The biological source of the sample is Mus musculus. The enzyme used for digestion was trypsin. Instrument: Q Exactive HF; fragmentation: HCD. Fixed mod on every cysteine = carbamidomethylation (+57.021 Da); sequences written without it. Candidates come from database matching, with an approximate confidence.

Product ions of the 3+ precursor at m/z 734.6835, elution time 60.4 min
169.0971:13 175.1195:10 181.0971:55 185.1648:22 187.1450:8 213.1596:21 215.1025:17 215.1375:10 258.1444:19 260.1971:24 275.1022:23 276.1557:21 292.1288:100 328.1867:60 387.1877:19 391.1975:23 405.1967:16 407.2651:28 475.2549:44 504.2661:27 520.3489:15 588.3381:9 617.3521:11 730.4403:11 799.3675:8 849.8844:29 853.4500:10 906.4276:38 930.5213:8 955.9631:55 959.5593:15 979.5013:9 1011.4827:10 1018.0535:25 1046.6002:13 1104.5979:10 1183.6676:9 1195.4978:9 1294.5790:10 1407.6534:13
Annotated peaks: 292.1288 is b2, 955.9631 is y17^2+, 906.4276 is y16^2+, 849.8844 is y15^2+, 504.2661 is y4, 391.1975 is b3, 275.1022 is b2-NH3, 185.1648 is int. VI-CO, 276.1557 is y2, 213.1596 is int. VI, 387.1877 is y3-H2O, 258.1444 is y2-H2O, 405.1967 is y3, 617.3521 is y5, 730.4403 is y6, 1011.4827 is y18-NH3^2+, 215.1375 is int. IT, 187.1450 is int. IT-CO, 799.3675 is y14^2+, 930.5213 is y8
Interpretation: YQVITNGGQCEAELIVEEK with a sodium ion in place of a proton (+21.982 Da) (unlocalised)
Chance of being right: 90%
Competing matches: none close
Protein match: Myosin-binding protein C, fast-type (Mybpc2, Q5XKE0)
Position in protein: 414-432
Species: Mus musculus
Observed mass: 2201.029 Da